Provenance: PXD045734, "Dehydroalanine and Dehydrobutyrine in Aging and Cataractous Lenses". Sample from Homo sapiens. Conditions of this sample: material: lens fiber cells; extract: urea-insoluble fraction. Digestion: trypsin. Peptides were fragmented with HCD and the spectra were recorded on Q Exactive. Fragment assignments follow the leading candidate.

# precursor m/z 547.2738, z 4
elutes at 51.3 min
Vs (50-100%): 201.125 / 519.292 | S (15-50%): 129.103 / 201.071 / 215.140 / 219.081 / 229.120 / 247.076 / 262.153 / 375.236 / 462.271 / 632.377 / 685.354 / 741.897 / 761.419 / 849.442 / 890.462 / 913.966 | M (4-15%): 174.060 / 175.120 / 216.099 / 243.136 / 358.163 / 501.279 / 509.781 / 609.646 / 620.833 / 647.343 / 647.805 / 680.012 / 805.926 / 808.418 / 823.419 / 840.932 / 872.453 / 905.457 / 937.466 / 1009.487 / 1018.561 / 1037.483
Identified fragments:
175.12  y1+ +R
262.15  y2+ +S
375.24  y3+ +L
462.27  y4+ +S
519.29  y5+ +G
632.38  y6+ +L
761.42  y7+ +E
890.46  y8+ +E
1018.56  y9+ +K
509.78  y9++
685.35  y12++ +E(na)SL
741.90  y13++ +I
805.93  y14++ +Q
849.44  y15++ +S
913.97  y16++ +E
609.65  y16+++
647.34  y17+++ +L
247.08  b2+ +MD
501.28  y5-H2O+
872.45  y8-H2O+
840.93  y15-NH3++
905.46  y16-NH3++
219.08  a2+
201.13  int. SL
215.14  int. LE-CO
216.10  int. SQ
229.12  int. DL
243.14  int. LE
358.16  int. DLE
Top candidate: MDLESQIESLKEELGSLSR plus a sodium ion in place of a proton (+21.982 Da), site not determined
Confidence: very likely
From protein: Phakinin (BFSP2, Q13515)
Residues: 221-239
Taxon: Homo sapiens
Precursor neutral mass: 2185.066 Da